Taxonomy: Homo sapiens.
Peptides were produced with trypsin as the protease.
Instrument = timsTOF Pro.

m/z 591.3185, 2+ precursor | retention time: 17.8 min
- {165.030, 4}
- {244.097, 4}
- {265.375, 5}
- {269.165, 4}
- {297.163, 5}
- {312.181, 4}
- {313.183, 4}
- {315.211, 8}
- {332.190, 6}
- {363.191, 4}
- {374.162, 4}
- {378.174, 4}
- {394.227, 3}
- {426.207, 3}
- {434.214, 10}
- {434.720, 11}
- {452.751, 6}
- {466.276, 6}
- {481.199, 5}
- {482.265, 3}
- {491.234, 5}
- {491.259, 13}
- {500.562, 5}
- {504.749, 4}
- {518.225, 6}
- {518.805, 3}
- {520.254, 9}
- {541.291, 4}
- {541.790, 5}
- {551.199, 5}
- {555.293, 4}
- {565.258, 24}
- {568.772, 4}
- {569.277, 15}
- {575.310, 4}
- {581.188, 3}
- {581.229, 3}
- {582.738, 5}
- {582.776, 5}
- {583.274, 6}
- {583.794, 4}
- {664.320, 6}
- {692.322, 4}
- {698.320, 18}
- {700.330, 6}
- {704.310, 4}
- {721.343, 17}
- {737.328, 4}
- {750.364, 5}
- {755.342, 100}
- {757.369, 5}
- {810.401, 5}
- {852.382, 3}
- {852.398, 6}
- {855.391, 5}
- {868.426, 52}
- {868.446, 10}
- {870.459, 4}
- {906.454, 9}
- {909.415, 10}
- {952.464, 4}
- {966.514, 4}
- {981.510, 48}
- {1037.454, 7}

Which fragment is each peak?
312.181 y2 | 569.277 y4 | 698.320 y5 | 755.342 y6 | 378.174 y6++ | 868.426 y7 | 434.720 y7++ | 981.510 y8 | 491.259 y8++ | 870.459 b8 | 737.328 y6-H2O | 426.207 y7-NH3++

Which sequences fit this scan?
TVIIGEQEHR 99%